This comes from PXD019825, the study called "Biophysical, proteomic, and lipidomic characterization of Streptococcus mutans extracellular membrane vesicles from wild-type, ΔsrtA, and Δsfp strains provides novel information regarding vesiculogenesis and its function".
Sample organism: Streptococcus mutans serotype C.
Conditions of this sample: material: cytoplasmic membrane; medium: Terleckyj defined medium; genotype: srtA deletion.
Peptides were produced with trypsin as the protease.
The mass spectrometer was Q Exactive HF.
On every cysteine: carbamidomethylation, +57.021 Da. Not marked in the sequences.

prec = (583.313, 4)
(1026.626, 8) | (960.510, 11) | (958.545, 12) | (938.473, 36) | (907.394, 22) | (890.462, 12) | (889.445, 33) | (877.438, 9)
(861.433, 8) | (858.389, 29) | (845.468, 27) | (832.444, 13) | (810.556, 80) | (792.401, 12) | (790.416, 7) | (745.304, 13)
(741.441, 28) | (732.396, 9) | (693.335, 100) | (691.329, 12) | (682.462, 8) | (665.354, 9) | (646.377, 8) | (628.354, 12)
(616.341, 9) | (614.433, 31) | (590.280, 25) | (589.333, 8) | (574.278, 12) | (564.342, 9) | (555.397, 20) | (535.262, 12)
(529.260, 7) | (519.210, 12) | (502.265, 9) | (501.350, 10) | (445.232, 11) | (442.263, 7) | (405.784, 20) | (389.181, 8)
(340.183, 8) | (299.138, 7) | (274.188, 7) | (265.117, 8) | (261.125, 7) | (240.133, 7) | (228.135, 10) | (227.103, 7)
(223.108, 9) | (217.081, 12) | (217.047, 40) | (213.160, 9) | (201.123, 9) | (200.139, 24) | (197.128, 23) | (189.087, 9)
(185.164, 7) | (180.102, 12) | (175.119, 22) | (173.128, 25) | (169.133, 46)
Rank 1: KEIAFSNSYYTSEPVLVVRK
P(correct): 90%
Modifications: none | Chemical formula: C107H168N26O32 | Monoisotopic mass: 2329.2318 Da | Explained intensity: 19% | Protein match: ABC transporter substrate-binding protein/permease (IGS65_006610, A0AAX1K1S9) | Residues: 113-132 | Organism: Streptococcus mutans
Ion assignments:
| m/z | ion |
|---|---|
| 501.350 | y4 |
| 614.433 | y5 |
| 810.556 | y7 |
| 405.784 | y7(2+) |
| 1026.626 | y9 |
| 564.342 | y10(2+) |
| 442.263 | b4 |
| 589.333 | b5 |
| 790.416 | b7 |
| 877.438 | b8 |
| 240.133 | b2-H2O |